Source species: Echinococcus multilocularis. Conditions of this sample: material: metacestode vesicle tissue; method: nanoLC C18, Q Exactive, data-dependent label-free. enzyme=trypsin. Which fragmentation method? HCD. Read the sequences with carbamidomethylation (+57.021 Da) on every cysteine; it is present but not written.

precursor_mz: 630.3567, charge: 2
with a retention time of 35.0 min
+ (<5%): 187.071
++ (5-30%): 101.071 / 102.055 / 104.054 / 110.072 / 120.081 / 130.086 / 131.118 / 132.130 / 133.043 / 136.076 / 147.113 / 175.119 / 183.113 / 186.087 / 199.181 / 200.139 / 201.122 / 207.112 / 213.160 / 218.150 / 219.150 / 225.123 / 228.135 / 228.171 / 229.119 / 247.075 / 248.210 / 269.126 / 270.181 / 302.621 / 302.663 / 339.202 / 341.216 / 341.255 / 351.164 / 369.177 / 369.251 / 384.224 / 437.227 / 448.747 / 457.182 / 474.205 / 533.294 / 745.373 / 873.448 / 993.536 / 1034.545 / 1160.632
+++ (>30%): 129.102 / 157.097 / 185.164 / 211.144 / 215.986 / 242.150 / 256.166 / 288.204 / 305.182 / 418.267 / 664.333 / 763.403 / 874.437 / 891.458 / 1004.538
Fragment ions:
147.113: y1
218.150: y2
305.182: y3
418.267: y4
533.294: y5
664.333: y6
763.403: y7
891.458: y8
1004.538: y9
1160.632: y11
157.097: b2
256.166: b3
369.251: b4
130.086: y1-NH3
200.139: y2-H2O
201.122: y2-NH3
873.448: y8-H2O
874.437: y8-NH3
437.227: y8-H2O++
129.102: a2
228.171: a3
341.255: a4
185.164: int VI-CO
213.160: int VI
228.135: int QV
229.119: int DL
242.150: int IQ
247.075: int MD
270.181: int GVI
341.216: int VIQ
474.205: int QVMD
101.071: immonium Q
104.054: immonium M
Shortlist: {"VGVIQVMDLSAK": "firm"}
Monoisotopic mass: 1258.6955 Da
Explained intensity: 68%
Cleavages seen: 11 of 11
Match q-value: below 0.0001
Neutral mass: 1258.699 Da